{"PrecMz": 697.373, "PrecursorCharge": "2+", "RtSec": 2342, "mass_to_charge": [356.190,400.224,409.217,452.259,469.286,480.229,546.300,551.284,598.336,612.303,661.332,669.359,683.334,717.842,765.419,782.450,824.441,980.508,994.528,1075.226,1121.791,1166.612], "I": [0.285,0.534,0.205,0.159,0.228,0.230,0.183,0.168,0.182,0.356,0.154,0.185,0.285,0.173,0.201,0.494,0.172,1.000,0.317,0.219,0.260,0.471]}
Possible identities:
1) AGINIELAPDPVAN: 90%
PTMs: none | Formula: C61H100N16O21 | Monoisotopic mass: 1392.7249 Da | Explained intensity: 47% | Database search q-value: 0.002 | Precursor neutral mass: 1392.731 Da | Peptide ends: one end was not made by the enzyme
Assigned peaks:
ion	m/z
b4	356.190
y4	400.224
b5-NH3	452.259
b5	469.286
b6	598.336
y6	612.303
y7	683.334
b8-NH3	765.419
b8	782.450
b10	994.528

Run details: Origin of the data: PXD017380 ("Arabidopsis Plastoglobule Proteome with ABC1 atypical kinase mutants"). The analysed material came from Arabidopsis thaliana. The sample: strain: Col-0; time: 2.5 weeks growth; medium: soil, 16 hour photoperiod. Proteins were subjected to digestion with trypsin. Mass spectrometer: Q Exactive.